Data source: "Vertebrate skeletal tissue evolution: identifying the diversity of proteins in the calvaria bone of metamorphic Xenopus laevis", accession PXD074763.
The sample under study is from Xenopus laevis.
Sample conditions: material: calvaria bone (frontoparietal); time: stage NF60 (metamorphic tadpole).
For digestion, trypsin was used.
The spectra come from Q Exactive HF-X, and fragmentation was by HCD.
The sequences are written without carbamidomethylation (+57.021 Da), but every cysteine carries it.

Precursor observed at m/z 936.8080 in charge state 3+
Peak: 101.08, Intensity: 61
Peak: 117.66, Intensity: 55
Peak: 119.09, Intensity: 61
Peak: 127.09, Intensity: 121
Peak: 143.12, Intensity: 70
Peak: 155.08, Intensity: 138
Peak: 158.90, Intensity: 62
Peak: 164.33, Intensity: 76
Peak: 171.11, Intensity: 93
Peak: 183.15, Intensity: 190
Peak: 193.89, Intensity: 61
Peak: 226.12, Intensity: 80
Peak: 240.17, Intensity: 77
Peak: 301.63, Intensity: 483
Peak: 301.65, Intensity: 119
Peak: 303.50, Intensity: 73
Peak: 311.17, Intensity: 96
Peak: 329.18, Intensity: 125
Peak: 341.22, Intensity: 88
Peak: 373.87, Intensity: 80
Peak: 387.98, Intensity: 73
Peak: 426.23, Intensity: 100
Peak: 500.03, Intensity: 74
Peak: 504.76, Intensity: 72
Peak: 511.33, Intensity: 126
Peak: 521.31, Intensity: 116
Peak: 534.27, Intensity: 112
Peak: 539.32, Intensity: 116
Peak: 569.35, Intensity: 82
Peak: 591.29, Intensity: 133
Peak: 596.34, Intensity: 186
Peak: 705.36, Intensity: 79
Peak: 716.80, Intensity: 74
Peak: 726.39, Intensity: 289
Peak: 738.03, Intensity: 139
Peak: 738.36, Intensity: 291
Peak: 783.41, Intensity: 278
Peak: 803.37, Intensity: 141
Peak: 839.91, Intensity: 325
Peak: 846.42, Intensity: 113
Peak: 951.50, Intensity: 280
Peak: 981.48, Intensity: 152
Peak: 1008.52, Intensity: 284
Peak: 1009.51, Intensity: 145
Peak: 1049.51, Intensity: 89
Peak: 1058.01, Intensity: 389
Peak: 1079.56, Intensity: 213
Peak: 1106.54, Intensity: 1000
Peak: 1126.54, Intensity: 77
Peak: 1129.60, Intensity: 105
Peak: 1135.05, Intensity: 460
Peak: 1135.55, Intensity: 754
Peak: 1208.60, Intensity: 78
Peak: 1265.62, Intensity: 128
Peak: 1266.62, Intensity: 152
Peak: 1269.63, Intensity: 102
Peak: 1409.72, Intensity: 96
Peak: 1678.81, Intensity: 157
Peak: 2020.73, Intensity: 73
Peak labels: 1409.72: y16, 705.36: y16(2+), 1678.81: y19, 839.91: y19(2+), 1058.01: y25(2+), 1106.54: y26(2+), 1135.05: y27(2+), 171.11: b2, 329.18: b4, 426.23: b5, 539.32: b6, 596.34: b7, 1129.60: b14, 1126.54: y27-17(2+), 311.17: b4-18, 521.31: b6-18, 783.41: b19-18(2+), 143.12: a2, 511.33: a6, 127.09: int GP-28, 155.08: int GP, 226.12: int GAP, 1135.55: y27(2+) iso1
Match: GLTGPIGPPGPGGAPGDKGEAGPAGPSGPTGAR as its M+1 isotope
Est. probability: 0.90
Elemental formula: C120H191N37O41 | Explained intensity: 52% | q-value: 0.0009 | Protein match: Collagen alpha-1(II) chain (col1a1.L, A0A1L8ESC0) | Location: 750-782 | Taxon: Xenopus laevis | Precursor neutral mass: 2807.402 Da (M+1 peak) | Order not fixed by the main ion series: G1-L2, T3-G4, P9-A14, P15-D17, K18-R33